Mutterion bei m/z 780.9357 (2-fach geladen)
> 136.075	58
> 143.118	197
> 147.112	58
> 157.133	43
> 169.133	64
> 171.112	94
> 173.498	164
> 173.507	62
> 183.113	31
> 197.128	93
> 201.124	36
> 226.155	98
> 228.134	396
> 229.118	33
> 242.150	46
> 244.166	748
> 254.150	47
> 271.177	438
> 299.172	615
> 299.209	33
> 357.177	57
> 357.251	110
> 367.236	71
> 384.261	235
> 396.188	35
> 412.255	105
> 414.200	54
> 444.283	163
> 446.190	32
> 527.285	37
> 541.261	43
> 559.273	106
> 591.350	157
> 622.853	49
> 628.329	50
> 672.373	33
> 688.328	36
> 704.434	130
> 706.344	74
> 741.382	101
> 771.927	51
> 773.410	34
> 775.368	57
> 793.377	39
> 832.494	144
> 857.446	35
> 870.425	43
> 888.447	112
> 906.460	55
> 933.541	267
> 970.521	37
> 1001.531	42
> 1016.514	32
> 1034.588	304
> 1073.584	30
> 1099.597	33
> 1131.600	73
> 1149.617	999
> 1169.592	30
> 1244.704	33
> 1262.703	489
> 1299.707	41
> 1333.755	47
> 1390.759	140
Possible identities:
1) GLGAIDTTQLFSIPK | 0.99
Modifications: none | Elemental formula: C71H117N17O22 | Calculated mass: 1559.8559 Da | Error: +0.6 ppm | Explained intensity: 79% | Backbone bonds with an ion: 13 of 14 | Organism: Sus scrofa | Measured neutral mass: 1559.857 Da | Residues the ladder does not order: G1-L2
Peak labels:
ion	m/z
y1	147.112
y2	244.166
y3	357.251
y4	444.283
y5	591.350
y6	704.434
y7	832.494
y8	933.541
y9	1034.588
y10	1149.617
y11	1262.703
y13	1390.759
b2	171.112
b3	228.134
b4	299.172
b5	412.255
b6	527.285
b7	628.329
b10	970.521
y2-H2O	226.155
y10-H2O	1131.600
y11-H2O++	622.853
b13-H2O	1299.707
a2	143.118
a4	271.177
a5	384.261
p-H2O++	771.927
SI-H2O internal	183.113
SI internal	201.124
ID internal	229.118
QL internal	242.150
GAID internal	357.177
DTTQ internal	446.190

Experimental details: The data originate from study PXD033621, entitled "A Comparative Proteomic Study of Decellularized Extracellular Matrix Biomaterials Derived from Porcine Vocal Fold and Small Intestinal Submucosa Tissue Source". Sample from Sus scrofa. Conditions of this sample: material: vocal fold; treatment: decellularized. Proteins were proteolysed with trypsin. MS/MS acquired on Orbitrap Fusion.